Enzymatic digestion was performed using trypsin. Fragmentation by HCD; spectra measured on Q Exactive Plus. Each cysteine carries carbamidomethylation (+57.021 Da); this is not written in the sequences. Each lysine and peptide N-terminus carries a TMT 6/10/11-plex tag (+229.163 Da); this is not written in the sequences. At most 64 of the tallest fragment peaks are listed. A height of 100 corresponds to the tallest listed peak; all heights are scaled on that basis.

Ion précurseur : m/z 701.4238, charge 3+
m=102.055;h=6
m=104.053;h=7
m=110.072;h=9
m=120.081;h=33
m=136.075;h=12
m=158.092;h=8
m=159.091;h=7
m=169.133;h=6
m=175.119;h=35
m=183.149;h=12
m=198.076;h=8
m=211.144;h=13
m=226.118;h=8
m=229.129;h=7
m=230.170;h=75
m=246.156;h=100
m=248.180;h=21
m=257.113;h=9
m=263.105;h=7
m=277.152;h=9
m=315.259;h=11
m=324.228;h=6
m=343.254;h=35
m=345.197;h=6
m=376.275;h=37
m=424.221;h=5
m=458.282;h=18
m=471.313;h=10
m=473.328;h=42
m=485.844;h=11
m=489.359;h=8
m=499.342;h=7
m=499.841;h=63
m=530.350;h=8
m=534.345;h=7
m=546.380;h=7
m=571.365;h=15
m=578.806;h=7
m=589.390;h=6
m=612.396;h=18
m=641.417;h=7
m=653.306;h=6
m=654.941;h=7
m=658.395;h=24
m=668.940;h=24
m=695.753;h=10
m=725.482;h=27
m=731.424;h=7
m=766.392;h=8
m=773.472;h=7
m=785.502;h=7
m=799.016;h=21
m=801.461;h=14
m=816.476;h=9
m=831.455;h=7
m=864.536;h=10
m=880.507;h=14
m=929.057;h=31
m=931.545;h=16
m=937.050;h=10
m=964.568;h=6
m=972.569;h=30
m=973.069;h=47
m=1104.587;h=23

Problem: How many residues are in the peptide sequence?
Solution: 14 residues.

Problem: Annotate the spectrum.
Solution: y1 (175.119), y2 (246.156), y5 (653.306), y6 (766.392), y9 (1104.587), y10++ (731.424), y12++ (816.476), y13++ (880.507), b1 (343.254), b2 (471.313), b4 (641.417), b5++ (499.841), b7++ (612.396), b8++ (668.940), b9++ (725.482), b10++ (799.016), b11++ (864.536), b12++ (929.057), b13++ (964.568), y1-NH3 (158.092), y2-NH3 (229.129), a1 (315.259), p-NH3+++ (695.753), int PQ (226.118), Imm-E (102.055), Imm-M (104.053), Imm-F (120.081), whole tag (230.170)

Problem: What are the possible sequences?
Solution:
1. LQGLKPQIIFMEAR (confident)

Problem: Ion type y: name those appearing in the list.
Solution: y1, y2, y5, y6, y9, y10, y12 and y13.

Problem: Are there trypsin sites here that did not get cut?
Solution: None present.

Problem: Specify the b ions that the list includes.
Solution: b1, b2, b4, b5, b7, b8, b9, b10, b11, b12 and b13.